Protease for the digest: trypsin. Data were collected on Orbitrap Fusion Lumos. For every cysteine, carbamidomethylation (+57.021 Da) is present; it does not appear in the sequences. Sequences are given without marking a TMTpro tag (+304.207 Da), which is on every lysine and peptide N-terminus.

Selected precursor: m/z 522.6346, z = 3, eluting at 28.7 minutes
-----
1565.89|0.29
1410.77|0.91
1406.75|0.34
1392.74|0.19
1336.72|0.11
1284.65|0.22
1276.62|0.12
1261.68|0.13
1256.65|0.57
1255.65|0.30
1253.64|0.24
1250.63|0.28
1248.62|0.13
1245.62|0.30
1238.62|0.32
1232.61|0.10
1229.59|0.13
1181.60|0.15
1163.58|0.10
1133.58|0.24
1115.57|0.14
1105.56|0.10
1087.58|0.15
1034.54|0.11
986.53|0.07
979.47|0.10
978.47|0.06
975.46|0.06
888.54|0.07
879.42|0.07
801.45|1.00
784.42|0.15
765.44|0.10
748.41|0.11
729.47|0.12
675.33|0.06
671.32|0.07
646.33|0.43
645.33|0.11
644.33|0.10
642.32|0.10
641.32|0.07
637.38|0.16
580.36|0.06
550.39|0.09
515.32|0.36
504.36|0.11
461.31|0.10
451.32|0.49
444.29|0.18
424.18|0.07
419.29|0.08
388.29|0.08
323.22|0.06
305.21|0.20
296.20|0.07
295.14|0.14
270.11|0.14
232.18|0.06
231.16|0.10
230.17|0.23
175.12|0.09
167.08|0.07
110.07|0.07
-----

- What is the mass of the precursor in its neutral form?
  Computed: 1564.882 Da. Method: (m/z − 1.00728) × 3.

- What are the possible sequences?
  RAPGDQGEK
Confidence in the match: very high, 99%
Also possible: none found

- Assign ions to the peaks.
  b5+ 801.45; y1+ 451.32; b2-NH3+ 515.32; prec+ 1565.89; whole tag 305.21; y3+ 637.38; y8-H2O+ 1087.58; b5-NH3+ 784.42; b8+ 1115.57; int PGD 270.11; a2+ 504.36; y7+ 1034.54; y4-NH3+ 748.41; b1+ 461.31; y4+ 765.44; b1++ 231.16; b7+ 986.53; y2+ 580.36